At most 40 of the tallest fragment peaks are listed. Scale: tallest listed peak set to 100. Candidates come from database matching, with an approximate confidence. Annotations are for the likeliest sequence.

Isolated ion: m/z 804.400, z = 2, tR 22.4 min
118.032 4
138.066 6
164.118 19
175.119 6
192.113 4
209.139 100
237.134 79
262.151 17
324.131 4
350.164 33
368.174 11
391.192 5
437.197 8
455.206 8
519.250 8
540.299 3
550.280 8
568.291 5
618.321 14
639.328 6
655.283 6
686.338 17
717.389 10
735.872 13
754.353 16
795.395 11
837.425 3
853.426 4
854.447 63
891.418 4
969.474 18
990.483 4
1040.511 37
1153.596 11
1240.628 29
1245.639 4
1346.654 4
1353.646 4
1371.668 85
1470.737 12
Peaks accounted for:
ion	m/z
y1 +R	175.119
y2 +S	262.151
y3 +E	391.192
y4 +Q	519.250
y5 +V	618.321
y6 +V	717.389
y7 +H	854.447
y8 +D	969.474
y9 +A	1040.511
y10 +I	1153.596
y11 +S	1240.628
y12 +M	1371.668
y12^2	686.338
y13 +V	1470.737
y13^2	735.872
b2 +HV	237.134
b3 +M	368.174
b4 +S	455.206
b5 +I	568.291
b6 +A	639.328
b7 +D	754.353
b8 +H	891.418
b9 +V	990.483
b12 +VQE	1346.654
y7-NH3	837.425
y12-H2O	1353.646
b3-H2O	350.164
b4-H2O	437.197
b5-H2O	550.280
a2	209.139
a5	540.299
p-H2O^2	795.395
int(ADH)	324.131
Proposed sequence: HVMSIADHVVQESR
Confidence: very high, 99%
Modified residues: none; Molecular formula: C67H110N22O22S; Theoretical neutral mass: 1606.7886 Da; Bonds covered: 13 of 13; Measured neutral mass: 1606.785 Da; Residues the ladder does not order: none

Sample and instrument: Experimental condition: method: data-dependent acquisition. Digestion protease: trypsin. For these spectra the fragmentation method was HCD.